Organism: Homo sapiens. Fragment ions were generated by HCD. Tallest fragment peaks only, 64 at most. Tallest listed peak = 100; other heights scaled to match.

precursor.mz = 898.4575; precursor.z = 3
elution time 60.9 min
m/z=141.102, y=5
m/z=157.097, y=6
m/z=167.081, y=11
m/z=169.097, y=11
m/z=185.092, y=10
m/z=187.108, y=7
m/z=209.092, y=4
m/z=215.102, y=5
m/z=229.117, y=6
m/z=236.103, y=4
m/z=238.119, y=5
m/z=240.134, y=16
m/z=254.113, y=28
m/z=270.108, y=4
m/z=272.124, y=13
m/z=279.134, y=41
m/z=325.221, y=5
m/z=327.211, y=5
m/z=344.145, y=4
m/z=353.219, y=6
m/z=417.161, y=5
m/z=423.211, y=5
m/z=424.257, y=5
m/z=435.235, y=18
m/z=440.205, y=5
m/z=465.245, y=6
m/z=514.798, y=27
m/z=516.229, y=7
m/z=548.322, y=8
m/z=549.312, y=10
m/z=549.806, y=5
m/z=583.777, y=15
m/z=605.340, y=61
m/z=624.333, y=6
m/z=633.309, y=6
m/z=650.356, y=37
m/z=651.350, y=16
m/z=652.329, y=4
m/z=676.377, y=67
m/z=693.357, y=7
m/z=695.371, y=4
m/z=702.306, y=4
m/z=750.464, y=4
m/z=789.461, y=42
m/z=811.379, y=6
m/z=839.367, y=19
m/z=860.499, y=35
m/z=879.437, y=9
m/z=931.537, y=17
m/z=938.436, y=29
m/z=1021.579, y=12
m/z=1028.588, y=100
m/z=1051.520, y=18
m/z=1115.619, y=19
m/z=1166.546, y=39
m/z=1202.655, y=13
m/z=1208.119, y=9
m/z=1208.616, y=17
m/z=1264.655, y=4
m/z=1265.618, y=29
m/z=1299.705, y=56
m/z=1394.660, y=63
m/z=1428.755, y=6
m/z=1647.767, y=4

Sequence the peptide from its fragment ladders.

A neutral mass of 2692.351 Da follows from the precursor at m/z 898.4575 with charge 3+.

The y series is read from the C-terminus and starts from water plus a proton (19.018):
y2 279.134: +260.116 = a gap that fits L/I + M(+15.99), or P + Y (order open)
y3 435.235: +156.101 = R
y4 548.322: +113.087 = L/I
y5 605.340: +57.018 = G
y6 676.377: +71.037 = A
y7 789.461: +113.084 = L/I
y8 860.499: +71.038 = A
y9 931.537: +71.038 = A
y10 1028.588: +97.051 = P
y11 1115.619: +87.031 = S
y12 1202.655: +87.036 = S
y13 1299.705: +97.050 = P
y14 1428.755: +129.050 = E
Taking the last y ion from MH+ leaves 1264.60 = a stretch of undetermined residues

b series | from N-terminus | start H+ (1.007):
b 417.161: +416.154 = a stretch of undetermined residues
b 516.229: +99.068 = V
b 702.306: +186.077 = W
b 839.367: +137.061 = H
b 938.436: +99.069 = V
b 1051.520: +113.084 = L/I
b 1166.546: +115.026 = D
b 1265.618: +99.072 = V
b 1394.660: +129.042 = E

These singly charged ions give only part of the sequence: {416.154}VWHVLDVEPSSPAALAGLR{260.116}. Leu and Ile weigh the same, so both are written L.

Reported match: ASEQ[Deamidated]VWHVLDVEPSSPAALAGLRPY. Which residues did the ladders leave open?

416.154: ASEQ[Deamidated], 416.154 by calculation
260.116: PY, 260.116 by calculation
The whole peptide comes to 2692.350 Da, against 2692.351 measured.

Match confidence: 99%
Annotation: y_10+ (1028.588) | y_6+ (676.377) | b_12+ (1394.660) | y_5+ (605.340) | y_13+ (1299.705) | y_7+ (789.461) | y_2+ (279.134) | b_10+ (1166.546) | y_13++ (650.356) | y_8+ (860.499) | b_11+ (1265.618) | b_8+ (938.436) | internal PSS-H2O (254.113) | y_10++ (514.798) | y_11+ (1115.619) | b_7+ (839.367) | y_3+ (435.235) | b_9+ (1051.520) | y_9+ (931.537) | b_23++ M+1 (1208.616) | internal PAA (240.134) | b_10++ (583.777) | y_12+ (1202.655) | internal PSS (272.124) | internal PA (169.097) | internal PS-H2O (167.081) | internal PS (185.092) | y_11-H2O++ (549.312) | b_23++ (1208.119) | y_4+ (548.322) | b_5+ (516.229) | internal DV-CO (187.108) | internal PAAL (353.219) | internal PS-CO (157.097) | y_14+ (1428.755) | internal HVLD (465.245) | b_11++ (633.309) | internal Q[Deamidated]V (229.117) | a_7+ (811.379) | internal PAALA (424.257) | y_11-NH3++ (549.806) | b_4+ (417.161) | internal PA-CO (141.102) | internal VWH (423.211) | internal GLR (327.211) | internal DV (215.102) | b_15-H2O+ (1647.767) | b_6+ (702.306) | internal DVE (344.145) | b_3-H2O+ (270.108)